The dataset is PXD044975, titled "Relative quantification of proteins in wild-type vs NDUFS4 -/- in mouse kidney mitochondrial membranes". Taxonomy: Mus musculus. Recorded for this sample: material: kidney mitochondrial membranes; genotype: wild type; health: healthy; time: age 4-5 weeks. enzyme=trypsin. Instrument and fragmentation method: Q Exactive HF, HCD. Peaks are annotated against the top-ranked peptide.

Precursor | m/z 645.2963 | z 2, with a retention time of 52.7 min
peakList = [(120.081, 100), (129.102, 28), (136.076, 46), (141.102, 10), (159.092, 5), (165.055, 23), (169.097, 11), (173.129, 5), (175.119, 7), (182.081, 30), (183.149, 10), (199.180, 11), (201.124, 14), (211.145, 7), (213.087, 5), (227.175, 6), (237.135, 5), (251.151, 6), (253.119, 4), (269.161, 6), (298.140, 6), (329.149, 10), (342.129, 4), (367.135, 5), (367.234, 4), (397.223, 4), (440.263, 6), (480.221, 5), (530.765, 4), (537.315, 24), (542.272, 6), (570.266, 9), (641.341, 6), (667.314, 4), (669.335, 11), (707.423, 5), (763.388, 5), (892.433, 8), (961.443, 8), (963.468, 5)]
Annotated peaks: 120.081 is Imm-F; 136.076 is Imm-Y; 182.081 is y1; 237.135 is int. HV; 251.151 is int. IH; 329.149 is y2; 542.272 is a5; 570.266 is b5; 641.341 is a6; 669.335 is b6; 961.443 is b8
Leading candidate: FGDIHVYEFY (prob. 75%)